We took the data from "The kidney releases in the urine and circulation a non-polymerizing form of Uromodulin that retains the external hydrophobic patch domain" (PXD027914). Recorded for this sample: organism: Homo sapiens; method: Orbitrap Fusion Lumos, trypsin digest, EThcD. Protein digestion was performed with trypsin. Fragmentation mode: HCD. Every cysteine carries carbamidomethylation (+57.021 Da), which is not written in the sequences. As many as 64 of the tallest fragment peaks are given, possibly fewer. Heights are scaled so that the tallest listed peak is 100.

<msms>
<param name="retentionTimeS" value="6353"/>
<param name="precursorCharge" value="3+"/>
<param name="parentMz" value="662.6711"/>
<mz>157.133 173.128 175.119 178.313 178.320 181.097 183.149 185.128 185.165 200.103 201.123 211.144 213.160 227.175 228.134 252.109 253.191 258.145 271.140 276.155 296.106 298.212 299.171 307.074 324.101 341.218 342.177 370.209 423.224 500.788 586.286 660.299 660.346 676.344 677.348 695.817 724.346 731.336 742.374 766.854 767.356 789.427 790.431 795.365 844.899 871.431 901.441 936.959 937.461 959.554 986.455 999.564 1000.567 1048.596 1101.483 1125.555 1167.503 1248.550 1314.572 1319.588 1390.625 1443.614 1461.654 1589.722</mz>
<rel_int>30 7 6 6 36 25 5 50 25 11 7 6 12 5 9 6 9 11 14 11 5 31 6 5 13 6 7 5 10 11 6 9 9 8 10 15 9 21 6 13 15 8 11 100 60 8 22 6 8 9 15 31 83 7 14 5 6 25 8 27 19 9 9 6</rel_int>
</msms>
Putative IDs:
1. LAIVGAAAAFDDREYFEK - almost certain, 99%
Elemental formula: C91H136N22O28 | Monoisotopic mass: 1984.9894 Da | Precursor error: +1.0 ppm | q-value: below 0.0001 | Observed mass: 1984.991 Da
Peaks accounted for:
y14^2+ 795.365
y15^2+ 844.899
b2 185.128
b3 298.212
a2 157.133
y10 1319.588
int IV-CO 185.165
y9 1248.550
y16^2+ 901.441
y12^2+ 731.336
y11 1390.625
y7 986.455
y13^2+ isotope 767.356
y11^2+ 695.817
y8 1101.483
int GAAA 271.140
y13^2+ 766.854
int IV 213.160
y2 276.155
y2-H2O 258.145
int GAA 200.103
y3 423.224
y10^2+ 660.299
int VGA 228.134
y12 1461.654
y6 871.431
y17^2+ isotope 937.461
int VGAA 299.171
y17^2+ 936.959
int AIVG 341.218
y4 586.286
y14 1589.722